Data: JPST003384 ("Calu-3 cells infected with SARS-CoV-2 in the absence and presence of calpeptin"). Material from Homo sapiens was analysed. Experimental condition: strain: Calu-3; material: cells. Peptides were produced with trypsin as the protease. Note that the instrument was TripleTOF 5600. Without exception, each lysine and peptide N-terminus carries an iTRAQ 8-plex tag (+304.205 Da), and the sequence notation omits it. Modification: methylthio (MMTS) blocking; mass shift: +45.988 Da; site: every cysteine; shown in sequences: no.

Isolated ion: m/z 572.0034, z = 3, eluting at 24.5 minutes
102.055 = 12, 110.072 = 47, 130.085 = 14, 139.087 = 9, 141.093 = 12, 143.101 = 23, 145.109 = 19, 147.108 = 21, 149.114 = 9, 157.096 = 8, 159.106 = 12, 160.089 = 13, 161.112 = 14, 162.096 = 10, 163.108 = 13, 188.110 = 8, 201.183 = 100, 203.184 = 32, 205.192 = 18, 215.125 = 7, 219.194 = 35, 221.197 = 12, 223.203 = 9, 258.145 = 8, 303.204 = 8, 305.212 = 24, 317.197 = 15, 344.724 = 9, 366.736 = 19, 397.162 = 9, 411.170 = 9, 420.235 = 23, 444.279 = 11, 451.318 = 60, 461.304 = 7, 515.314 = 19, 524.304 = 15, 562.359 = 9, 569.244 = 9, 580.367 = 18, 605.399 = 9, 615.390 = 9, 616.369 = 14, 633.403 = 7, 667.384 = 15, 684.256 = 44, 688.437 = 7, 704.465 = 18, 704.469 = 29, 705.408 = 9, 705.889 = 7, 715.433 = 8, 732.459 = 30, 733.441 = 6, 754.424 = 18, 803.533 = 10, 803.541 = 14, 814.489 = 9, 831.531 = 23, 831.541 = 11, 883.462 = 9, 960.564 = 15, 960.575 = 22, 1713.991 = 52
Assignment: RATVVESSEK
Confidence in the match: 0.99
PTMs: only the fixed ones | Error: +0.1 ppm | Share of listed intensity explained: 40% | Protein's organism: Homo sapiens
Marked peaks:
102.055 = 12 <E immonium>, 110.072 = 47 <unassigned>, 130.085 = 14 <unassigned>, 139.087 = 9 <unassigned>, 141.093 = 12 <unassigned>, 143.101 = 23 <unassigned>, 145.109 = 19 <unassigned>, 147.108 = 21 <unassigned>, 149.114 = 9 <unassigned>, 157.096 = 8 <unassigned>, 159.106 = 12 <unassigned>, 160.089 = 13 <unassigned>, 161.112 = 14 <unassigned>, 162.096 = 10 <unassigned>, 163.108 = 13 <unassigned>, 188.110 = 8 <unassigned>, 201.183 = 100 <unassigned>, 203.184 = 32 <unassigned>, 205.192 = 18 <unassigned>, 215.125 = 7 <unassigned>, 219.194 = 35 <unassigned>, 221.197 = 12 <unassigned>, 223.203 = 9 <unassigned>, 258.145 = 8 <unassigned>, 303.204 = 8 <unassigned>, 305.212 = 24 <intact tag>, 317.197 = 15 <b3++>, 344.724 = 9 <unassigned>, 366.736 = 19 <b4++>, 397.162 = 9 <unassigned>, 411.170 = 9 <unassigned>, 420.235 = 23 <unassigned>, 444.279 = 11 <unassigned>, 451.318 = 60 <y1+>, 461.304 = 7 <unassigned>, 515.314 = 19 <b2-NH3+>, 524.304 = 15 <b7++>, 562.359 = 9 <y2-H2O+>, 569.244 = 9 <unassigned>, 580.367 = 18 <y2+>, 605.399 = 9 <a3+>, 615.390 = 9 <b3-H2O+>, 616.369 = 14 <b3-NH3+>, 633.403 = 7 <b3+>, 667.384 = 15 <y3+>, 684.256 = 44 <unassigned>, 688.437 = 7 <unassigned>, 704.465 = 18 <unassigned>, 704.469 = 29 <a4+>, 705.408 = 9 <unassigned>, 705.889 = 7 <unassigned>, 715.433 = 8 <b4-NH3+>, 732.459 = 30 <b4+>, 733.441 = 6 <unassigned>, 754.424 = 18 <y4+>, 803.533 = 10 <a5+>, 803.541 = 14 <unassigned>, 814.489 = 9 <unassigned>, 831.531 = 23 <b5+>, 831.541 = 11 <unassigned>, 883.462 = 9 <y5+>, 960.564 = 15 <unassigned>, 960.575 = 22 <b6+>, 1713.991 = 52 <p+>